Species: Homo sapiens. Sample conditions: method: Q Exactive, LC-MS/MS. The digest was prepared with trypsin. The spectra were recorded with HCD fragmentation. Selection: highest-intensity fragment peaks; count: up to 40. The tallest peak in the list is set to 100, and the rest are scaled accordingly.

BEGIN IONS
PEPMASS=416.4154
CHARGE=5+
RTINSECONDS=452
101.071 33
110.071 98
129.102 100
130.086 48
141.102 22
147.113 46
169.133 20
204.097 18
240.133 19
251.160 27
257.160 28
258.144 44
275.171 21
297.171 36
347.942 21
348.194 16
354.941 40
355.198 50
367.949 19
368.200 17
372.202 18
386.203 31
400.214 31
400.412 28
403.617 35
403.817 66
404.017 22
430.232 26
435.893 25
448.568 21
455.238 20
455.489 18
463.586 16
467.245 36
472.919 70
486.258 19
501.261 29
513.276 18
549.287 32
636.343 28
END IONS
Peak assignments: 147.113 y1+ +K, 275.171 y2+ +Q, 501.261 y4+ +PE, 549.287 y9++, 435.893 y11+++ +AH, 129.102 y1-H2O+, 130.086 y1-NH3+, 257.160 y2-H2O+, 258.144 y2-NH3+, 386.203 y3-H2O+, 403.617 p-CH4SO^5, 513.276 internal QRID, 101.071 immonium Q, 110.071 immonium H, 403.817 p-CH4SO^5 13C, 404.017 p-CH4SO^5 13C2
Rank 1: M(ox)LQRIDAHNTRQPPEQK, 0.90
Bonds covered: 5 of 16
From protein: Ketohexokinase (KHK, P50053)
Position in protein: 149-165
Neutral mass: 2077.041 Da
Order taken from the database: M1-D6, A7-H8, N9-P13, P14-E15